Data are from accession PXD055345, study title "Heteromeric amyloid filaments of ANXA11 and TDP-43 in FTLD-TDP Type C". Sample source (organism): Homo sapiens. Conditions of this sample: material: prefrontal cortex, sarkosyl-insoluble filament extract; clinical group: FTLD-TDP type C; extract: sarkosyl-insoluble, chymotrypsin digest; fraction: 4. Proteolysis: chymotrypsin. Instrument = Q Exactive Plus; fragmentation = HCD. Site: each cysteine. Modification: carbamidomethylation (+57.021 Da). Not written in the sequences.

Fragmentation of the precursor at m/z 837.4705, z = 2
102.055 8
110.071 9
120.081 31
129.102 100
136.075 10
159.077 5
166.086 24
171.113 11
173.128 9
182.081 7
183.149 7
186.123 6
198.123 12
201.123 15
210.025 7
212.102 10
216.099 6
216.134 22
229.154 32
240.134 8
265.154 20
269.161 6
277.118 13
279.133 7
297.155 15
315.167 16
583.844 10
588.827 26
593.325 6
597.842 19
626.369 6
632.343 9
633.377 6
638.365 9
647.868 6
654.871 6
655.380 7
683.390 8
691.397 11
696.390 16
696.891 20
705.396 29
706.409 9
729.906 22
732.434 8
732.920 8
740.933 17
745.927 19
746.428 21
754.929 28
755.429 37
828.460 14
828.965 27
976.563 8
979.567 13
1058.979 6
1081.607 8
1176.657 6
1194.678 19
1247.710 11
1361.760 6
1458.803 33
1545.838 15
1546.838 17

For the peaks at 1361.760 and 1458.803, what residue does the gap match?
gap=97.043; residue=proline (P); residue mass=97.053

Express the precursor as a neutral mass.
1672.926 Da, obtained as 2 × (m/z − 1.00728).

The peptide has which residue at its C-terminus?
Residue: phenylalanine (F).

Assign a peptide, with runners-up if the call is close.
KSPNGTIRNILGGTVF (confidence 99%)

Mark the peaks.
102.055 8 none
110.071 9 none
120.081 31 immonium F
129.102 100 none
136.075 10 none
159.077 5 internal-GT
166.086 24 y1
171.113 11 internal-LG
173.128 9 internal-TV-CO
182.081 7 none
183.149 7 none
186.123 6 none
198.123 12 b2-H2O
201.123 15 internal-TV
210.025 7 none
212.102 10 internal-PN
216.099 6 internal-GGT
216.134 22 b2
229.154 32 none
240.134 8 none
265.154 20 y2
269.161 6 none
277.118 13 none
279.133 7 none
297.155 15 none
315.167 16 internal-GGTV
583.844 10 none
588.827 26 none
593.325 6 y6
597.842 19 b11++
626.369 6 none
632.343 9 none
633.377 6 none
638.365 9 none
647.868 6 none
654.871 6 b13++
655.380 7 none
683.390 8 none
691.397 11 none
696.390 16 b14-H2O++
696.891 20 b14-NH3++
705.396 29 b14++
706.409 9 y7
729.906 22 y14++
732.434 8 none
732.920 8 none
740.933 17 none
745.927 19 b15-H2O++
746.428 21 b15-H2O++ iso1
754.929 28 b15++
755.429 37 b15++ iso1
828.460 14 precursor-H2O++
828.965 27 precursor-NH3++
976.563 8 y9
979.567 13 none
1058.979 6 none
1081.607 8 b10
1176.657 6 none
1194.678 19 b11
1247.710 11 y12
1361.760 6 y13
1458.803 33 y14
1545.838 15 y15
1546.838 17 y15 iso1

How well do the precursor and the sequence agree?
Calculation gives m/z 837.4703, hence an error of +0.2 ppm.